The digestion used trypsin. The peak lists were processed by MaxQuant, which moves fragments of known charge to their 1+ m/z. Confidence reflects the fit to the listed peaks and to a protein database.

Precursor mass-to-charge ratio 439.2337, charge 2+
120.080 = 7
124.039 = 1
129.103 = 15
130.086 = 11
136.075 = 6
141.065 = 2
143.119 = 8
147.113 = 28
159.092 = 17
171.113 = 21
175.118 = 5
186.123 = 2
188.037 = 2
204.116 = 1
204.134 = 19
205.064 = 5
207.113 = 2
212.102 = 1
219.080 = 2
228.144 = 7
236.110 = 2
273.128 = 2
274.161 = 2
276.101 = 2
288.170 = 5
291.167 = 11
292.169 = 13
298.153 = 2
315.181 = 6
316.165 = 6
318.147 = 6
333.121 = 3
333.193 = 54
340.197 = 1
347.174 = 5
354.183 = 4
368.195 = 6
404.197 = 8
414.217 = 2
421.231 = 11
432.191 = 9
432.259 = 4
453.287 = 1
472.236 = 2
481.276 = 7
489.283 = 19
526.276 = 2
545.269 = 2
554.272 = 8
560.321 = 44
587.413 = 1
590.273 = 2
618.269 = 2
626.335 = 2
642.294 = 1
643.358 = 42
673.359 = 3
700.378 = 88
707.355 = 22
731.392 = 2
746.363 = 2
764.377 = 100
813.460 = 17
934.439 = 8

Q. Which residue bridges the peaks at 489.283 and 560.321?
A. The difference is 71.038, which corresponds to alanine (A), residue mass 71.037.

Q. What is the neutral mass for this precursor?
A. 876.453 Da, from (m/z − 1.00728) × 2.

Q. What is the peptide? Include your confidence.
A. LGM[+15.9949]AGVWK
Chance of being right: 99%
Next best: none close

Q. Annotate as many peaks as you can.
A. {"y1-18": 129.103, "y1-17": 130.086, "a2": 143.119, "y1": 147.113, "Imm-W": 159.092, "b2": 171.113, "internal-GM[+15.9949]": 205.064, "internal-M[+15.9949]A": 219.080, "internal-GM[+15.9949]A": 276.101, "y2-18": 315.181, "y2-17": 316.165, "b3": 318.147, "internal-GM[+15.9949]AG": 333.121, "y2": 333.193, "y6^2+": 354.183, "internal-AGVW": 414.217, "y3": 432.259, "b6-64": 481.276, "y4": 489.283, "y5": 560.321, "y6-64": 643.358, "y7-64": 700.378, "y6": 707.355, "y7": 764.377}